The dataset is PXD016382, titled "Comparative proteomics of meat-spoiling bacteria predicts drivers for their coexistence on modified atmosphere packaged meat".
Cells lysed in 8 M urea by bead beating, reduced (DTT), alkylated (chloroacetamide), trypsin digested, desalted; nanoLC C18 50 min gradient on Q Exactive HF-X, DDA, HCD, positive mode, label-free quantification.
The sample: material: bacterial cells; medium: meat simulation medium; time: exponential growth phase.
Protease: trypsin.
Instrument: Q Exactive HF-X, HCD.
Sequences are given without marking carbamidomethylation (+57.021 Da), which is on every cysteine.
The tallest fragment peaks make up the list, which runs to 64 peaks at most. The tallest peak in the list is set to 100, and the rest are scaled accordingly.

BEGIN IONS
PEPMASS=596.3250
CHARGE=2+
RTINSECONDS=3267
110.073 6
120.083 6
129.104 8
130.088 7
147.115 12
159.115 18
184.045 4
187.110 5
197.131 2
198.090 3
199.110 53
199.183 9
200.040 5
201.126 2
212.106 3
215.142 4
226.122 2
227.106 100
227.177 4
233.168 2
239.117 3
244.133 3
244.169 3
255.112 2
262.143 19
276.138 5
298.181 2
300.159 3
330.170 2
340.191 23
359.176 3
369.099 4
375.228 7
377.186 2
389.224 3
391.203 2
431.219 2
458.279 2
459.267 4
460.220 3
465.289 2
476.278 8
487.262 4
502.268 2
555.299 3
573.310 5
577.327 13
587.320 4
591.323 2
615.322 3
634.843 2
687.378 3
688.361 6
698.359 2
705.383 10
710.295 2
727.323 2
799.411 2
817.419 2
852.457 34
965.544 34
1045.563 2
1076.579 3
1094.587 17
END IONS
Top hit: PEIFQTTIDK
Est. probability: 0.99
Not ruled out: none in contention
Monoisotopic mass: 1190.6183 Da | Precursor error: +14.4 ppm | Backbone bonds with an ion: 9 of 9 | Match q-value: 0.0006 | Observed mass: 1190.635 Da | Specificity: one end was not made by the enzyme
Matched peaks: 147.12: y1 +K, 262.14: y2 +D, 375.23: y3 +I, 476.28: y4 +T, 577.33: y5 +T, 705.38: y6 +Q, 852.46: y7 +F, 965.54: y8 +I, 1094.59: y9 +E, 227.11: b2 +PE, 340.19: b3 +I, 487.26: b4 +F, 615.32: b5 +Q, 817.42: b7 +TT, 129.10: y1-18, 130.09: y1-17, 244.13: y2-18, 687.38: y6-18, 688.36: y6-17, 1076.58: y9-18, 698.36: b6-18, 799.41: b7-18, 199.11: a2, 459.27: a4, 587.32: parent-18^2+, 197.13: internal TI-18, 215.14: internal TI, 276.14: internal FQ, 330.17: internal TID, 359.18: internal FQT-18, 377.19: internal FQT, 389.22: internal IFQ, 431.22: internal TTID, 120.08: imm(F)